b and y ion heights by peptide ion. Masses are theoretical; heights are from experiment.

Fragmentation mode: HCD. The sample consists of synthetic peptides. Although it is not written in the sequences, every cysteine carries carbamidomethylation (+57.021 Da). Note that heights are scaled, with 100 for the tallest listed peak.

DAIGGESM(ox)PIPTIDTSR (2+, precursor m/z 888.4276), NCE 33
999.547; 100 [y9]
789.410; 90 [y7]
363.199; 18 [y3]
478.226; 12 [y4]
1233.614; 9 [y11]
187.071; 6 [b2]
1146.582; 6 [y10]
357.177; 5 [b4]
300.155; 4 [b3]
630.273; 4 [b7]
777.308; 4 [b8]
902.494; 4 [y8]
1476.700; 4 [y14]
175.119; 3 [y1]
543.241; 3 [b6]
591.310; 3 [y5]
692.357; 3 [y6]
262.151; 2 [y2]
573.795; 2 [y10²⁺]
987.445; 2 [b10]
1419.678; 2 [y13]
1362.657; 1 [y12]

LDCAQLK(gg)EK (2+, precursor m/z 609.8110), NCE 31
631.377; 100 [y4]
830.473; 91 [y6]
759.436; 88 [y5]
990.504; 84 [y7]
1105.531; 80 [y8]
518.293; 63 [y3]
229.118; 53 [b2]
147.113; 51 [y1]
389.149; 41 [b3]
495.755; 38 [y7²⁺]
276.155; 17 [y2]
588.245; 14 [b5]
701.329; 8 [b6]

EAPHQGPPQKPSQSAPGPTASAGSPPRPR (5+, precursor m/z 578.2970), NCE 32
674.360; 100 [y14²⁺]
625.834; 58 [y13²⁺]
449.909; 48 [y14³⁺]
597.323; 42 [y12²⁺]
498.273; 36 [y10²⁺]
462.754; 32 [y9²⁺]
548.797; 32 [y11²⁺]
398.551; 29 [y12³⁺]
419.238; 9 [y8²⁺]
770.879; 9 [b15²⁺]
735.360; 8 [b14²⁺]
383.720; 7 [y7²⁺]
620.279; 6 [b6]
622.378; 6 [y5]
847.916; 5 [b17²⁺]
942.443; 5 [b9]
272.172; 4 [y2]
311.693; 4 [y5²⁺]
563.257; 4 [b5]
201.087; 3 [b2]
435.199; 3 [b4]
627.815; 3 [b12²⁺]
766.432; 3 [y7]
175.119; 2 [y1]
691.844; 2 [b13²⁺]
1070.538; 2 [b10]
359.169; 1 [b7²⁺]
649.345; 1 [y20³⁺]
837.469; 1 [y8]
909.466; 1 [y19²⁺]

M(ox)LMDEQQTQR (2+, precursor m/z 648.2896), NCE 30
1035.452; 100 [y8]
904.412; 64 [y7]
261.127; 49 [b2]
392.167; 29 [b3]
789.385; 29 [y6]
404.225; 21 [y3]
532.284; 19 [y4]
660.342; 17 [y5]
175.119; 16 [y1]
1148.536; 9 [y9]
303.178; 8 [y2]